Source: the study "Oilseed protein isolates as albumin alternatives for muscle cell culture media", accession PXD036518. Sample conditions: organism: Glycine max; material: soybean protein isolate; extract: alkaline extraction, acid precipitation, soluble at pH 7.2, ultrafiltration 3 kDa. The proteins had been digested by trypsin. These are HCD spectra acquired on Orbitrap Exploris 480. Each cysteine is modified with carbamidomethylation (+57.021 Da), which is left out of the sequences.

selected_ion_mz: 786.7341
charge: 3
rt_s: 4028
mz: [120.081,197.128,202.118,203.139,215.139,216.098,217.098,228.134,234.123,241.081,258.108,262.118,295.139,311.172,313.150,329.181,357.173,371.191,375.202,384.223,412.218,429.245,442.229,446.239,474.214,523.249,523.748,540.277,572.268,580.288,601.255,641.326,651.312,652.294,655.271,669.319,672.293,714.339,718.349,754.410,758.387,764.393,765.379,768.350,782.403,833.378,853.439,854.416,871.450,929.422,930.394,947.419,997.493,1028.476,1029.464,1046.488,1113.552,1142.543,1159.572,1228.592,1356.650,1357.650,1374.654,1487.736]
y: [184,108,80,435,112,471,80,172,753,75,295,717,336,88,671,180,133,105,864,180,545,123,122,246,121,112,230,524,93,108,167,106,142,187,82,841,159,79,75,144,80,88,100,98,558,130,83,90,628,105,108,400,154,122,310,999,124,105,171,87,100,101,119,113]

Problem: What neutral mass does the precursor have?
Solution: With 1.00728 as the proton mass, (m/z − 1.00728) × 3 = 2357.180 Da.

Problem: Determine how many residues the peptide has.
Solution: Length: 22 residues.

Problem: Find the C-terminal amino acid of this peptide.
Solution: Alanine [A].

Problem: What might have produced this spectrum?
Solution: {"NFLAGSQDNVISQIPSQVQELA": "99%"}

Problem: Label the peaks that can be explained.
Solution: immonium F = 120.081; y(2) = 203.139; int SQ = 216.098; int QV = 228.134; a(2) = 234.123; int QE = 258.108; b(2) = 262.118; int PSQ-H2O = 295.139; int ISQ-H2O = 311.172; int PSQ = 313.150; int ISQ = 329.181; int QEL = 371.191; b(3) = 375.202; int PSQV = 412.218; y(4)-H2O = 442.229; b(4) = 446.239; int PSQVQ = 540.277; int PSQVQE = 669.319; b(7) = 718.349; b(8) = 833.378; y(8)-H2O = 853.439; y(8)-NH3 = 854.416; y(8) = 871.450; b(9)-NH3 = 930.394; b(9) = 947.419; b(10)-H2O = 1028.476; b(10)-NH3 = 1029.464; b(10) = 1046.488; b(11)-NH3 = 1142.543; b(11) = 1159.572; b(12)-H2O = 1228.592; b(13)-H2O = 1356.650; b(13)-H2O isotope = 1357.650; b(13) = 1374.654; b(14) = 1487.736

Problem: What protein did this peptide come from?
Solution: Beta-conglycinin alpha subunit 1 (CG-3, P0DO16, Glycine max), residues 537 to 558 (other genes whose proteins hold it: 6).

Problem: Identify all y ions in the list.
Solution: y2 and y8.

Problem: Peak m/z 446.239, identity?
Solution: m/z 446.239: b(4), the first 4 residues (NFLA), charge 1+.